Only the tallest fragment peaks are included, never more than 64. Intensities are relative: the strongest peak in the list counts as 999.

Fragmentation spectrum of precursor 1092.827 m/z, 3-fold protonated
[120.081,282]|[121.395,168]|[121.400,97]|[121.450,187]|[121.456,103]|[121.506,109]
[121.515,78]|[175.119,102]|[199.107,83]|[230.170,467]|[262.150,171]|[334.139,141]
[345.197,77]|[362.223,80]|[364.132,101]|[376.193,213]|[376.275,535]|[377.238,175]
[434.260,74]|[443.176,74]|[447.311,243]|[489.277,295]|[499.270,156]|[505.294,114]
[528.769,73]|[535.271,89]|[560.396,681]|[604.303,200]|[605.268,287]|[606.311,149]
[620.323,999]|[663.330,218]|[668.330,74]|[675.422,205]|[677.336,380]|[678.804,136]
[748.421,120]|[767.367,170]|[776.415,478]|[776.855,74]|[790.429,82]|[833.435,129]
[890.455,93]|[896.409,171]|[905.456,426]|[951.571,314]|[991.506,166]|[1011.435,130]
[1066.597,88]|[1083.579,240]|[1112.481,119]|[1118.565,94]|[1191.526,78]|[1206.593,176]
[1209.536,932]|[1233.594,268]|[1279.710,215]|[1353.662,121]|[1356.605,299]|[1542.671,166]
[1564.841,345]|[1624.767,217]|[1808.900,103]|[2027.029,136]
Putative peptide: (+229.16)-DW(+3.99)AGIGGTTNFM(+15.99)SFGEFPTDEYDLNSR
Match confidence: 90%
Cleavages seen: 22 of 26
Organism: Oceanidesulfovibrio marinus
Observed mass: 3275.459 Da
Marked peaks:
[120.081,282] = Imm-F|[121.395,168] = n/a|[121.400,97] = n/a|[121.450,187] = n/a|[121.456,103] = n/a|[121.506,109] = n/a
[121.515,78] = n/a|[175.119,102] = y1|[199.107,83] = internal PT|[230.170,467] = cleaved tag|[262.150,171] = y2|[334.139,141] = internal FGE
[345.197,77] = b1|[362.223,80] = n/a|[364.132,101] = n/a|[376.193,213] = y3|[376.275,535] = n/a|[377.238,175] = n/a
[434.260,74] = n/a|[443.176,74] = internal PTDE|[447.311,243] = n/a|[489.277,295] = y4|[499.270,156] = n/a|[505.294,114] = n/a
[528.769,73] = n/a|[535.271,89] = b2|[560.396,681] = n/a|[604.303,200] = y5|[605.268,287] = y10(2+)|[606.311,149] = b3
[620.323,999] = n/a|[663.330,218] = b4|[668.330,74] = n/a|[675.422,205] = n/a|[677.336,380] = n/a|[678.804,136] = y11(2+)
[748.421,120] = a5|[767.367,170] = y6|[776.415,478] = b5|[776.855,74] = n/a|[790.429,82] = n/a|[833.435,129] = b6
[890.455,93] = b7|[896.409,171] = y7|[905.456,426] = n/a|[951.571,314] = n/a|[991.506,166] = b8|[1011.435,130] = y8
[1066.597,88] = n/a|[1083.579,240] = n/a|[1112.481,119] = y9|[1118.565,94] = n/a|[1191.526,78] = y10-H2O|[1206.593,176] = b10
[1209.536,932] = y10|[1233.594,268] = n/a|[1279.710,215] = n/a|[1353.662,121] = b11|[1356.605,299] = y11|[1542.671,166] = y13
[1564.841,345] = n/a|[1624.767,217] = n/a|[1808.900,103] = n/a|[2027.029,136] = n/a

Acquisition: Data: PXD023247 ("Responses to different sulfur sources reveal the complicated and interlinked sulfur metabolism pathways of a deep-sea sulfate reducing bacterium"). Sample source (organism): Oceanidesulfovibrio marinus. Recorded for this sample: run type: fraction series; strain: CS1; material: cells. Digestion enzyme: trypsin. These are HCD spectra acquired on Q Exactive Plus.